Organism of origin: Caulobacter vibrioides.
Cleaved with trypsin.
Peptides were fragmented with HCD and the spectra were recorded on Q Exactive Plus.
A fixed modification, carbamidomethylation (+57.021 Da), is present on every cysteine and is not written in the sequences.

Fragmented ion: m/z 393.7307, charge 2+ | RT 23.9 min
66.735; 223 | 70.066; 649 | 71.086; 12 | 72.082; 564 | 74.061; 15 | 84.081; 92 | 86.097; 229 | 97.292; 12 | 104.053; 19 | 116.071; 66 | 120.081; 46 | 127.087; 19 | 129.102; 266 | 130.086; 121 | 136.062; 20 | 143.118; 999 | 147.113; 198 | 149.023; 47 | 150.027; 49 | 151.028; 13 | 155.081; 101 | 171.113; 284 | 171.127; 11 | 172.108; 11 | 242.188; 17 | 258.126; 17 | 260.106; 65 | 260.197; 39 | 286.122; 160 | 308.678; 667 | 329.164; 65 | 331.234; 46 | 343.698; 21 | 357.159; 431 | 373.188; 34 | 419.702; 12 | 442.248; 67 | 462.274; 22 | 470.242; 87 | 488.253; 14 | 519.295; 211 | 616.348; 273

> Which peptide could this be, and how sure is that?
#1 AVPGMAIK (0.99)

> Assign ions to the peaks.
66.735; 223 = unknown | 70.066; 649 = Imm-P | 71.086; 12 = unknown | 72.082; 564 = Imm-V | 74.061; 15 = unknown | 84.081; 92 = Imm-K-NH3 | 86.097; 229 = Imm-L/I | 97.292; 12 = unknown | 104.053; 19 = Imm-M | 116.071; 66 = unknown | 120.081; 46 = unknown | 127.087; 19 = internal PG-CO | 129.102; 266 = y(1)-H2O | 130.086; 121 = y(1)-NH3 | 136.062; 20 = unknown | 143.118; 999 = a(2) | 147.113; 198 = y(1) | 149.023; 47 = unknown | 150.027; 49 = unknown | 151.028; 13 = unknown | 155.081; 101 = internal PG | 171.113; 284 = b(2) | 171.127; 11 = unknown | 172.108; 11 = unknown | 242.188; 17 = y(2)-H2O | 258.126; 17 = unknown | 260.106; 65 = internal GMA | 260.197; 39 = y(2) | 286.122; 160 = internal PGM | 308.678; 667 = y(6) 2+ | 329.164; 65 = unknown | 331.234; 46 = y(3) | 343.698; 21 = unknown | 357.159; 431 = internal PGMA | 373.188; 34 = internal GMAI | 419.702; 12 = unknown | 442.248; 67 = unknown | 462.274; 22 = y(4) | 470.242; 87 = internal PGMAI | 488.253; 14 = unknown | 519.295; 211 = y(5) | 616.348; 273 = y(6)

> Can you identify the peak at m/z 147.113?
m/z 147.113 corresponds to y(1), i.e. the last residue (K), charge 1+.

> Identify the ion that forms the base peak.
The peak at m/z 143.118 comes from a(2), that is, the first 2 residues (AV), charge 1+, minus CO.

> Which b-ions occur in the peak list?
b2.

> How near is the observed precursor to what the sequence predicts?
The error is -0.1 ppm, given a calculated m/z of 393.7307.